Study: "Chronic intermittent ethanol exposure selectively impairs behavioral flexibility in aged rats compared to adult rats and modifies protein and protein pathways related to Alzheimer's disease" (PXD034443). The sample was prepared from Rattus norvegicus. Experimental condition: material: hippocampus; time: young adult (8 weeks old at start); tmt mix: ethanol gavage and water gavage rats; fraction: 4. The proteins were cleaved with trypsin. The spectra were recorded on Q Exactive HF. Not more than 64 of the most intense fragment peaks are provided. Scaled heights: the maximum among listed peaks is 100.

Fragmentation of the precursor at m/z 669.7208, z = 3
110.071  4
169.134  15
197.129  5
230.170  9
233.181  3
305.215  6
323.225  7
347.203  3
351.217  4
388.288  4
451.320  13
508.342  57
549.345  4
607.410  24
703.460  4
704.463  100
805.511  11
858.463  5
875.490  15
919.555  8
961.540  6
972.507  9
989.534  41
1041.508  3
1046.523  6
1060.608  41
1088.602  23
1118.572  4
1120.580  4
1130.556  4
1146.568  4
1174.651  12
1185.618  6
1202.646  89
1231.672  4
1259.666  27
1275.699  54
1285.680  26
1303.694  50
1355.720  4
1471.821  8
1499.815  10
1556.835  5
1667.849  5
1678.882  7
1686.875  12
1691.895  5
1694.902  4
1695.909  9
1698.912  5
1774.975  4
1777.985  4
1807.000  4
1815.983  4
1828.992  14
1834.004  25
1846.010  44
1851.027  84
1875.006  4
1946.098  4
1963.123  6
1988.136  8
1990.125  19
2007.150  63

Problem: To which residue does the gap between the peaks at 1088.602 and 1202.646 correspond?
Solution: Gap of 114.044 observed, consistent with residue mass 114.043 for asparagine (N).

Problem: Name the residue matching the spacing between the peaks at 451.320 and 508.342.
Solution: Peak-to-peak difference 57.022; matches glycine (G), residue mass 57.021.

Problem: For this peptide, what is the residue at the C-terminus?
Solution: Lysine, written K.

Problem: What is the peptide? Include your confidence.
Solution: [+304.2071]-RSPTENVNTPVGK[+304.2071], probability 0.99

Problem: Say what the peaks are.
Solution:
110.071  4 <?>
169.134  15 <int. PV-CO>
197.129  5 <int. PV>
230.170  9 <?>
233.181  3 <?>
305.215  6 <tag ion>
323.225  7 <?>
347.203  3 <?>
351.217  4 <?>
388.288  4 <?>
451.320  13 <y1>
508.342  57 <y2>
549.345  4 <?>
607.410  24 <y3>
703.460  4 <?>
704.463  100 <y4>
805.511  11 <y5>
858.463  5 <b5-NH3>
875.490  15 <b5>
919.555  8 <y6>
961.540  6 <a6>
972.507  9 <b6-NH3>
989.534  41 <b6>
1041.508  3 <?>
1046.523  6 <?>
1060.608  41 <a7>
1088.602  23 <b7>
1118.572  4 <?>
1120.580  4 <?>
1130.556  4 <?>
1146.568  4 <?>
1174.651  12 <a8>
1185.618  6 <b8-NH3>
1202.646  89 <b8>
1231.672  4 <?>
1259.666  27 <?>
1275.699  54 <a9>
1285.680  26 <b9-H2O>
1303.694  50 <b9>
1355.720  4 <?>
1471.821  8 <a11>
1499.815  10 <b11>
1556.835  5 <b12>
1667.849  5 <?>
1678.882  7 <?>
1686.875  12 <?>
1691.895  5 <?>
1694.902  4 <?>
1695.909  9 <?>
1698.912  5 <?>
1774.975  4 <?>
1777.985  4 <?>
1807.000  4 <?>
1815.983  4 <?>
1828.992  14 <?>
1834.004  25 <?>
1846.010  44 <?>
1851.027  84 <?>
1875.006  4 <?>
1946.098  4 <?>
1963.123  6 <?>
1988.136  8 <?>
1990.125  19 <?>
2007.150  63 <prec>

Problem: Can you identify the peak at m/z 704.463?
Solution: The identity of the m/z 704.463 peak is y4: the last 4 residues (PVGK), charge 1+.

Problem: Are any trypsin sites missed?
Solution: 1 found, after R1.

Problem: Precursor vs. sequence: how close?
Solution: Calculation gives m/z 669.7208, hence an error of 0.0 ppm.

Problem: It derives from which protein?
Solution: MAP kinase-activating death domain protein (Madd, O08873), residues 1037 to 1049.